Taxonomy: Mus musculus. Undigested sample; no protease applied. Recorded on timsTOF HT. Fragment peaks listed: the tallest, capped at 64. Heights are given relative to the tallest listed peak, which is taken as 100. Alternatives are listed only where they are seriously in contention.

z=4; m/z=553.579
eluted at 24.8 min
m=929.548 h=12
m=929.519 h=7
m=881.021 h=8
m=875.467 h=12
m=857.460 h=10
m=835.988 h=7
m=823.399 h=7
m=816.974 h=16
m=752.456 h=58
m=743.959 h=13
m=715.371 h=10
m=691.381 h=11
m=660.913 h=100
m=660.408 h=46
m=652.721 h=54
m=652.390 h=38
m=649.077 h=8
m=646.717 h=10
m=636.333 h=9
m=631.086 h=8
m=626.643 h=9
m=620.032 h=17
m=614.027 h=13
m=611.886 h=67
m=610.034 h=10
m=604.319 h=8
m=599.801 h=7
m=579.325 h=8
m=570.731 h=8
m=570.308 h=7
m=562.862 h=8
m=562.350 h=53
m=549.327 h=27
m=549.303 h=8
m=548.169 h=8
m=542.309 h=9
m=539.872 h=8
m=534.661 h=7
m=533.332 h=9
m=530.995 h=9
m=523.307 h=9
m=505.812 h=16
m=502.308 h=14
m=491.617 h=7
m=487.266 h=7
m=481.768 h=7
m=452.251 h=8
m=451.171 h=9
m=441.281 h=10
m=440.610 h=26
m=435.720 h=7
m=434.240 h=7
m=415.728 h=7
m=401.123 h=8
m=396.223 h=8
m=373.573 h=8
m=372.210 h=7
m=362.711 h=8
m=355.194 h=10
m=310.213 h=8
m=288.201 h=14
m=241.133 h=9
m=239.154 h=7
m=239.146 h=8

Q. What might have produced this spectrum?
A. QKPPKEPSPVLVQPLRELR (prob. 0.99)

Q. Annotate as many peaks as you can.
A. 611.886 is y10^2 | 752.456 is y13^2 | 652.721 is y17^3+i | 562.350 is y9^2 | 660.408 is y11^2 | 652.390 is y17^3 | 549.327 is prec-NH3^4 | 440.610 is y11^3 | 620.032 is y16^3 | 816.974 is y14^2 | 505.812 is y8^2 | 288.201 is y2 | 875.467 is b8-NH3 | 929.548 is y16^2 | 691.381 is b6-NH3 | 355.194 is internal PKE | 636.333 is internal PPKEPS | 549.303 is internal PPKEP | 310.213 is internal PVL | 881.021 is y15^2 | 452.251 is internal PPKE | 239.154 is b2-H2O | 434.240 is b4-NH3

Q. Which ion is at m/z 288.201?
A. The ion at m/z 288.201 is y2, corresponding to the last 2 residues (LR), charge 1+.

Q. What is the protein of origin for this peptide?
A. La-related protein 4 (Larp4, Q8BWW4), residues 619 to 637.

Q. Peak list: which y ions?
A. y2, y8, y9, y10, y11, y13, y14, y15, y16 and y17.